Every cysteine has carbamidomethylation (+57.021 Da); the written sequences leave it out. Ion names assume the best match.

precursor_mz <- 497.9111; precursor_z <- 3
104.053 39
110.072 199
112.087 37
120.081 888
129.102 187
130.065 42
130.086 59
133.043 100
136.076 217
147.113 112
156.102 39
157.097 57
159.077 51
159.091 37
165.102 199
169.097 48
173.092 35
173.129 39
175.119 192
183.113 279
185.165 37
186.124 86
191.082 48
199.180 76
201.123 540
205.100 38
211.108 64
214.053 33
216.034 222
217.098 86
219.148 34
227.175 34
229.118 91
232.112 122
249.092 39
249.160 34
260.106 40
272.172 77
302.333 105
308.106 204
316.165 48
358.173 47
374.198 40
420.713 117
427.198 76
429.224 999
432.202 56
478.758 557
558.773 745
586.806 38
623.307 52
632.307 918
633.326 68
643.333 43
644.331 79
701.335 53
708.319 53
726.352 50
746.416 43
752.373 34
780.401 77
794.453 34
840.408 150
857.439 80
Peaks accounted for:
175.12: y1 +R
432.20: y3 +PC
857.44: y7
429.22: y7^2
478.76: y8^2 +V
558.77: y9^2 +C
632.31: y10^2 +F
229.12: b2 +EV
840.41: y7-NH3
420.71: y7-NH3^2
623.31: y10-H2O^2
211.11: b2-H2O
358.17: b3-H2O
201.12: a2
169.10: int PA
173.09: int AT
232.11: int CV-CO
260.11: int CV
308.11: int FC
112.09: immonium R-NH3
120.08: immonium F
133.04: immonium C(cam)
Interpretation: EVFCVPATRPCR
P(correct): 99%
Monoisotopic mass: 1490.7122 Da
Precursor error: -0.5 ppm
Intensity explained: 65%
Cleavages seen: 6 of 11
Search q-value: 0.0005
Observed mass: 1490.711 Da

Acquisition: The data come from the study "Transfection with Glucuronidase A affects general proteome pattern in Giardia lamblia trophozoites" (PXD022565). Sample origin: Giardia duodenalis assemblage B. Recorded for this sample: strain: WBC6; material: trophozoites; genotype: wild type (untransfected); medium: modified TYI-S-33. The sample was digested using trypsin. For these measurements the instrument was Q Exactive HF and fragmentation was done by HCD.